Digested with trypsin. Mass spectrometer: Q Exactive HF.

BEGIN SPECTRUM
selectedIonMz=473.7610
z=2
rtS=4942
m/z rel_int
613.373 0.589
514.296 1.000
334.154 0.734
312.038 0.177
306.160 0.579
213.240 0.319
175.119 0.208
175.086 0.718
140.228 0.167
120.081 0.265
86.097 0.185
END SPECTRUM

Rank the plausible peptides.
1) FWVPIER [0.99]

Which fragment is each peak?
  514.296 y4+
  334.154 b2+
  613.373 y5+
  306.160 a2+
  120.081 Imm-F
  175.119 y1+
  86.097 Imm-L/I

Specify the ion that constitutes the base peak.
m/z 514.296 is identified as y4+, representing the last 4 residues (PIER), charge 1+.

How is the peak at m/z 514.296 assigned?
The ion y4+ accounts for m/z 514.296: the last 4 residues (PIER), charge 1+.

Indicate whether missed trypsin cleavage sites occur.
Missed cleavages: none.

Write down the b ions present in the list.
b2.